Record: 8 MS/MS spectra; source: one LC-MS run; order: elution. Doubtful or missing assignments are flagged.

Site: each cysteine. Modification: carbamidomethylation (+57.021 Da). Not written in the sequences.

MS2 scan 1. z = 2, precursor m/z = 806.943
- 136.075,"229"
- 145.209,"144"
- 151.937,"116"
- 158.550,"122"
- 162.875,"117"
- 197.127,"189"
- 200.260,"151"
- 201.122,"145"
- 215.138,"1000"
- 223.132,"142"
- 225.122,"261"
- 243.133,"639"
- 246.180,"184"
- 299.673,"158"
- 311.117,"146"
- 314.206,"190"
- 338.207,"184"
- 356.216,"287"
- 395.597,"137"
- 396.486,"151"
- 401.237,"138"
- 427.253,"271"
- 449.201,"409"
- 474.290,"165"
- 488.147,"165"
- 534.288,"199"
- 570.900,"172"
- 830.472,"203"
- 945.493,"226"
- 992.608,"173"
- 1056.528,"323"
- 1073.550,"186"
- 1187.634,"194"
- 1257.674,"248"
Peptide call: (+42.01)-SILALQDENAQLKK, 35%; else none of these, 65%
Peaks accounted for: 215.14 (a2), 225.12 (b2-H2O), 243.13 (b2), 338.21 (b3-H2O), 356.22 (b3), 427.25 (b4), 830.47 (y7), 945.49 (y8), 1056.53 (y9-NH3), 1073.55 (y9), 1257.67 (y11)

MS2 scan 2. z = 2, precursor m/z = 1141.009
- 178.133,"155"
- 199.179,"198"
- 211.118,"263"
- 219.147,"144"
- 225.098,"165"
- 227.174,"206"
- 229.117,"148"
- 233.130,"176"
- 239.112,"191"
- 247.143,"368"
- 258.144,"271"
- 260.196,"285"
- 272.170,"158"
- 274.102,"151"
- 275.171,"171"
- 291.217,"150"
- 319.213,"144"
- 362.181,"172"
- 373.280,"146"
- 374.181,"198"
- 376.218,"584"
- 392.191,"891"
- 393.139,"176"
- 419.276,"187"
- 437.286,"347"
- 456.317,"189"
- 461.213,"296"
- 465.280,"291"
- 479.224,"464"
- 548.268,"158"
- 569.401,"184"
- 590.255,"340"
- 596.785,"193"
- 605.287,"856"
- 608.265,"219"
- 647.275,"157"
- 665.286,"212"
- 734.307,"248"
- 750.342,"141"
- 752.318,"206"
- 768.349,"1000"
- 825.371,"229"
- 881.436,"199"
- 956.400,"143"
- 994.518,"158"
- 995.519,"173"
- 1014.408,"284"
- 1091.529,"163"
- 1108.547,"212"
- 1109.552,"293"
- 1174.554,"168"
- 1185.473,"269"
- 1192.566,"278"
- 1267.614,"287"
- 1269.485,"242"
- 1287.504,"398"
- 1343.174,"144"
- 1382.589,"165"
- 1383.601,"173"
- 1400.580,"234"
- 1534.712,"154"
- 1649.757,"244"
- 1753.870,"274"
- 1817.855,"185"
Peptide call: (+26.02)-LDHSEGSFDSADLIYGGDTQK, 85%; else none of these, 15%
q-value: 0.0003
Order not shown by the fragments: L1-H3, F8-D9, S10-A11, G17-D18, Q20-K21
Peaks accounted for: 199.18 (int. LI-CO), 225.10 (int. HS), 227.17 (int. LI), 229.12 (int. DL), 258.14 (y2-NH3), 274.10 (int. SEG), 275.17 (y2), 374.18 (b3-H2O), 376.22 (y3), 392.19 (b3), 393.14 (int. YGGD), 461.21 (b4-H2O), 479.22 (b4), 548.27 (y5), 590.26 (b5-H2O), 605.29 (y6), 608.27 (b5), 647.28 (b6-H2O), 665.29 (b6), 734.31 (b7-H2O), 750.34 (y7-H2O), 752.32 (b7), 768.35 (y7), 881.44 (y8), 994.52 (y9), 995.52 (y9 iso1), 1014.41 (b9), 1091.53 (y10-H2O), 1109.55 (y10), 1267.61 (y12), 1287.50 (b12), 1382.59 (b13-H2O), 1383.60 (b13-H2O iso1), 1400.58 (b13)

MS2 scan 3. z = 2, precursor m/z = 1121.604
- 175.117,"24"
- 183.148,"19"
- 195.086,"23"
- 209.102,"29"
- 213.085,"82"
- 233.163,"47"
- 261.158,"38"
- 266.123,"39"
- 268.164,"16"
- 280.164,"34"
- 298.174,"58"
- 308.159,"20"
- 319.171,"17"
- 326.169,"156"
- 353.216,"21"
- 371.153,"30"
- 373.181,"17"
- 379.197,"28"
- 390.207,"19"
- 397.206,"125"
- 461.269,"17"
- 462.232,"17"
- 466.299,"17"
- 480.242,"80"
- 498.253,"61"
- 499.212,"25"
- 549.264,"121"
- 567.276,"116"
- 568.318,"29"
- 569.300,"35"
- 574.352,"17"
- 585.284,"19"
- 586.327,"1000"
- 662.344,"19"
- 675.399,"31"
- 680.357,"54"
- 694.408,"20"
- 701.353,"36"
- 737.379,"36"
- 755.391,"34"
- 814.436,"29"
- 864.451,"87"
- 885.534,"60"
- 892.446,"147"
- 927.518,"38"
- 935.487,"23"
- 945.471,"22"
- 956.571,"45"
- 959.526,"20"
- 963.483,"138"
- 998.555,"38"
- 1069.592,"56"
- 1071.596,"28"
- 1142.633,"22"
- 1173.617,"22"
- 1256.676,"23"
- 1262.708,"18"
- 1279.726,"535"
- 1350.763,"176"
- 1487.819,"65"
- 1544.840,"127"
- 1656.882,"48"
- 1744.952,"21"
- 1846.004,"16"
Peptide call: (+26.02)-EGIATSIGHAPIAALIDPVAGSR, 90%
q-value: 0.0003
Order not shown by the fragments: E1-G2, P11-I12, P18-V19, G21-S22
Peaks accounted for: 175.12 (y1), 195.09 (int. GH), 209.10 (int. HA), 213.09 (b2), 266.12 (int. GHA), 268.16 (int. PVA), 298.17 (a3), 308.16 (b3-H2O), 319.17 (y3), 326.17 (b3), 353.22 (int. APIA), 373.18 (y4-NH3), 379.20 (b4-H2O), 390.21 (y4), 397.21 (b4), 466.30 (int. PIAAL), 480.24 (b5-H2O), 498.25 (b5), 567.28 (b6-H2O), 568.32 (y6-H2O), 569.30 (y6-NH3), 585.28 (b6), 586.33 (y6), 680.36 (b7-H2O), 701.35 (y7), 737.38 (b8-H2O), 755.39 (b8), 814.44 (y8), 864.45 (a9), 892.45 (b9), 927.52 (y9), 935.49 (a10), 945.47 (b10-H2O), 963.48 (b10), 998.56 (y10), 1069.59 (y11), 1173.62 (b12), 1262.71 (y13-NH3), 1279.73 (y13), 1350.76 (y14), 1487.82 (y15), 1544.84 (y16), 1656.88 (b17), 1744.95 (y18), 1846.00 (y19)

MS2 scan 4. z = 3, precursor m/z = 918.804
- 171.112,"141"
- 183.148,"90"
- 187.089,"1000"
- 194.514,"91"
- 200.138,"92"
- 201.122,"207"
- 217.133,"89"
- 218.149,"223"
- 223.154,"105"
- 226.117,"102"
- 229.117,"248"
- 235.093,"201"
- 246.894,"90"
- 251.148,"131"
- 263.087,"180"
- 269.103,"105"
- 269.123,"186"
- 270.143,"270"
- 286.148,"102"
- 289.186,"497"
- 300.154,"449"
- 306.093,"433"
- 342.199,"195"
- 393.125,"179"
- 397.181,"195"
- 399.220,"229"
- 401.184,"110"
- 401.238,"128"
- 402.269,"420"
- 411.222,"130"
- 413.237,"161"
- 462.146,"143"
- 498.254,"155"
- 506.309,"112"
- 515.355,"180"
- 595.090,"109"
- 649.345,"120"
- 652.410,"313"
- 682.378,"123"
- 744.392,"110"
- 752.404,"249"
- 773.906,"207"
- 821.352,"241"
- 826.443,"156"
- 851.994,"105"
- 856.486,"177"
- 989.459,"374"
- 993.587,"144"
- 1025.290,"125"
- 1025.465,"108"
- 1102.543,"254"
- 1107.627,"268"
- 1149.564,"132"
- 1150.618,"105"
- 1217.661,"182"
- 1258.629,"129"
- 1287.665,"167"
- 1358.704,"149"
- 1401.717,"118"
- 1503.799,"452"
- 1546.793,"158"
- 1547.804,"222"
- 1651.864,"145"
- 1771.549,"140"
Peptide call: (+43.01)-MMSSLLDLAVFPGNQGGPLMHIIAAK, 35%; else none of these, 65%
Peaks accounted for: 200.14 (y2-H2O), 201.12 (y2-NH3), 218.15 (y2), 269.12 (int. PGN), 289.19 (y3), 300.15 (int. DLA), 306.09 (b2), 342.20 (int. LLD), 393.13 (b3), 397.18 (int. PGNQ), 399.22 (int. DLAV), 401.24 (int. SSLL), 402.27 (y4), 413.24 (int. LDLA), 462.15 (b4-H2O), 515.36 (y5), 652.41 (y6), 752.40 (y15 2+), 821.35 (b7), 993.59 (y9), 1107.63 (y11), 1503.80 (y15)

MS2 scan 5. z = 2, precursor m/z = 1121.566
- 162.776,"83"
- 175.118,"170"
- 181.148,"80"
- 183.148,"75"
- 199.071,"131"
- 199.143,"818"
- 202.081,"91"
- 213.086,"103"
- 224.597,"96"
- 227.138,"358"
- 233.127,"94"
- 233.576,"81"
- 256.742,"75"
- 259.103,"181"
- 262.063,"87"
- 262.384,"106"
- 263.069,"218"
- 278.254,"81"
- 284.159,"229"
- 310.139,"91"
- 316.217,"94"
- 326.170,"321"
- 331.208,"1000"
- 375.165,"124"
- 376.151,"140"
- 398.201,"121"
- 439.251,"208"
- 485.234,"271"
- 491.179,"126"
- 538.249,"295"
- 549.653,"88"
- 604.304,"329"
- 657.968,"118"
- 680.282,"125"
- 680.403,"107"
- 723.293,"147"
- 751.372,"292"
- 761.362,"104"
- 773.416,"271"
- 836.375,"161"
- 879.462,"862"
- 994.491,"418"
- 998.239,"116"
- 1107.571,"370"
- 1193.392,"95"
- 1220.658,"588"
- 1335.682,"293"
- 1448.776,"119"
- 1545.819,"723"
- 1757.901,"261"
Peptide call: (+26.02)-SLGNSPDPLDLIDKFSADGVR, 85%; else none of these, 15%
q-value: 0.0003
Order not shown by the fragments: S1-L2, P6-D7, S16-D18, G19-V20
Peaks accounted for: 175.12 (y1), 199.14 (a2), 202.08 (int. NS), 213.09 (int. PD), 227.14 (b2), 259.10 (int. GNS), 284.16 (b3), 310.14 (int. PDP), 326.17 (int. DPL), 331.21 (y3), 398.20 (b4), 439.25 (int. PLDL), 485.23 (b5), 538.25 (int. PDPLD), 604.30 (y6), 680.28 (b7-NH3), 751.37 (y7), 773.42 (y14 2+), 879.46 (y8), 994.49 (y9), 1107.57 (y10), 1220.66 (y11), 1335.68 (y12), 1448.78 (y13), 1545.82 (y14), 1757.90 (y16)

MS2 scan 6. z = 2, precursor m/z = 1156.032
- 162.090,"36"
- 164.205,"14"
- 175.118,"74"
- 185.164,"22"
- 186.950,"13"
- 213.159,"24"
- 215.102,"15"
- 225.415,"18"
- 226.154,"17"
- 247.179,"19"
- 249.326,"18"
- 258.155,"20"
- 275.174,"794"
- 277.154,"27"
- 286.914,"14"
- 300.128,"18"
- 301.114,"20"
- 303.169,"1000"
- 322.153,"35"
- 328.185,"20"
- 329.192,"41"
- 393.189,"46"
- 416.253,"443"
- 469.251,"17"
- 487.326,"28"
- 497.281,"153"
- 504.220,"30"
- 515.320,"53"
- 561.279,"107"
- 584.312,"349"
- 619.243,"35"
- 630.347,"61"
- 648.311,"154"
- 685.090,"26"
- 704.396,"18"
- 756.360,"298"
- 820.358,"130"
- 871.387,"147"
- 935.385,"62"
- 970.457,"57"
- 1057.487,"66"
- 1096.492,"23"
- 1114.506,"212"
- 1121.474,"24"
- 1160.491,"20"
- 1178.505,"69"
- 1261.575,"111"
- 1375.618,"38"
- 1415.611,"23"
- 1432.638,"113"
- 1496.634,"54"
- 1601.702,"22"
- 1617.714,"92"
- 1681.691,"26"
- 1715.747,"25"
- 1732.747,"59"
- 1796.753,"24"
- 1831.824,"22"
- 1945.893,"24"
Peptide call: (+26.02)-YLLVDGQGNFGSVDGDSPAAM(+15.99)R, 90%
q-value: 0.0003
Order not shown by the fragments: Y1-L2, G6-Q7, G8-F10, S12-V13, G15-D16, P18-A19
Peaks accounted for: 162.09 (a1), 175.12 (y1), 185.16 (int. LV-CO), 213.16 (int. LV), 215.10 (int. VD), 258.16 (y2-CH4SO), 275.17 (a2), 300.13 (int. QGN), 301.11 (int. DGQ), 303.17 (b2), 322.15 (y2), 328.19 (int. LVD), 329.19 (y3-CH4SO), 393.19 (y3), 416.25 (b3), 487.33 (a4), 497.28 (y5-CH4SO), 515.32 (b4), 561.28 (y5), 584.31 (y6-CH4SO), 630.35 (b5), 648.31 (y6), 756.36 (y8-CH4SO), 820.36 (y8), 871.39 (y9-CH4SO), 935.39 (y9), 970.46 (y10-CH4SO), 1057.49 (y11-CH4SO), 1114.51 (y12-CH4SO), 1121.47 (y11), 1160.49 (y12-H2O), 1178.51 (y12), 1261.58 (y13-CH4SO), 1375.62 (y14-CH4SO), 1432.64 (y15-CH4SO), 1496.63 (y15), 1617.71 (y17-CH4SO), 1732.75 (y18-CH4SO), 1796.75 (y18), 1831.82 (y19-CH4SO)

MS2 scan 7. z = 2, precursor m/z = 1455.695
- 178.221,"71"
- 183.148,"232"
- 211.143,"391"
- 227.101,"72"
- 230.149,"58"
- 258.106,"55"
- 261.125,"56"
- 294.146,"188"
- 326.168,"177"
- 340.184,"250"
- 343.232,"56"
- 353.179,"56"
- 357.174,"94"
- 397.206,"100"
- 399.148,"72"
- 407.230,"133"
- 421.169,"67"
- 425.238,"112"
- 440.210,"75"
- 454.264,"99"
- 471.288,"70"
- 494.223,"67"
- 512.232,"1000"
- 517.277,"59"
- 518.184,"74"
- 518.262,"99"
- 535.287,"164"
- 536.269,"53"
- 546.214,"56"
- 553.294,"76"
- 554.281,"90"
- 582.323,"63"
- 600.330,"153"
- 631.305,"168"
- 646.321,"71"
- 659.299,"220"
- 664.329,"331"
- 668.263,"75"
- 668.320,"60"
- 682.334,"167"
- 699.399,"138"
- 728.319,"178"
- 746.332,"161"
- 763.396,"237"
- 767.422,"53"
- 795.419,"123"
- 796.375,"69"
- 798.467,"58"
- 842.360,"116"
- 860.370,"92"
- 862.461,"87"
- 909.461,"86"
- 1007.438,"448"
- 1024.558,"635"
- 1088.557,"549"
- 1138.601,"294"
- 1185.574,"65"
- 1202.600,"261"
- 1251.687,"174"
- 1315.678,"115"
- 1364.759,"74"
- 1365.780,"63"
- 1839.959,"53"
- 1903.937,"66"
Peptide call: (+26.02)-IAEGDFSNFGDTTTLLNPEVVEQIM(+15.99)K, 90%
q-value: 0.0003
Order not shown by the fragments: I1-A2, G10-L15, P18-E19, M25-K26
Peaks accounted for: 183.15 (a2), 211.14 (b2), 227.10 (int. PE), 230.15 (y2-CH4SO), 258.11 (int. EQ), 261.13 (int. IM(+15.99)), 294.15 (y2), 326.17 (int. PEV), 340.18 (b3), 343.23 (y3-CH4SO), 357.17 (int. VEQ), 397.21 (b4), 407.23 (y3), 421.17 (int. FGDT), 425.24 (int. PEVV), 440.21 (int. NPEV), 471.29 (y4-CH4SO), 494.22 (b5-H2O), 512.23 (b5), 517.28 (y4-H2O), 518.26 (y4-NH3), 535.29 (y4), 554.28 (int. PEVVE), 600.33 (y5-CH4SO), 631.31 (a6), 646.32 (y5-H2O), 659.30 (b6), 664.33 (y5), 682.33 (int. PEVVEQ), 699.40 (y6-CH4SO), 728.32 (b7-H2O), 746.33 (b7), 763.40 (y6), 798.47 (y7-CH4SO), 842.36 (b8-H2O), 860.37 (b8), 862.46 (y7), 1007.44 (b9), 1024.56 (y9-CH4SO), 1088.56 (y9), 1138.60 (y10-CH4SO), 1185.57 (y10-NH3), 1202.60 (y10), 1251.69 (y11-CH4SO), 1315.68 (y11), 1839.96 (y17-CH4SO)

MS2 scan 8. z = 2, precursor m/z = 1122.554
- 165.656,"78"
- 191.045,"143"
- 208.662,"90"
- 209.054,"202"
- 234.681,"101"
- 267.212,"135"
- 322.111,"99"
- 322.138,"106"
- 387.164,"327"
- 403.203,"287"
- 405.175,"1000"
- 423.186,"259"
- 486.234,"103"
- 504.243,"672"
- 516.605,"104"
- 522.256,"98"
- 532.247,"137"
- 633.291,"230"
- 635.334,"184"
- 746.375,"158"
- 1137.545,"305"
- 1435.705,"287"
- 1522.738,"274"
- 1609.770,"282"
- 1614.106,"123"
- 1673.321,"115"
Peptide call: EGITVLSSGLQYEVLTEGNGR with a sodium ion in place of a proton (+21.982 Da); the site is not settled, 90%
Peaks accounted for: 191.05 (b2-H2O), 209.05 (b2), 322.14 (b3), 403.20 (y4), 405.18 (b4-H2O), 423.19 (b4), 504.24 (b5-H2O), 522.26 (b5), 532.25 (y5), 633.29 (y6), 635.33 (b6), 746.38 (y7), 1137.55 (y10), 1435.71 (y13), 1522.74 (y14), 1609.77 (y15)

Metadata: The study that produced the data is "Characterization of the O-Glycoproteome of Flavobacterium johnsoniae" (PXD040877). Sample: Flavobacterium johnsoniae UW101. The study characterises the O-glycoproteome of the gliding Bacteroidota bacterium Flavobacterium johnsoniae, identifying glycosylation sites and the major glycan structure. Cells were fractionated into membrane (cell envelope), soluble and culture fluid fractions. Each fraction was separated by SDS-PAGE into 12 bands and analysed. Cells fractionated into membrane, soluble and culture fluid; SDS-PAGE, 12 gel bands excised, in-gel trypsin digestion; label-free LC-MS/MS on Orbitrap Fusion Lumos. Sample conditions: strain: UW101; material: soluble fraction; extract: SDS-PAGE gel bands, trypsin digest. Digestion was done with trypsin. Tandem mass spectra were obtained on Orbitrap Fusion Lumos.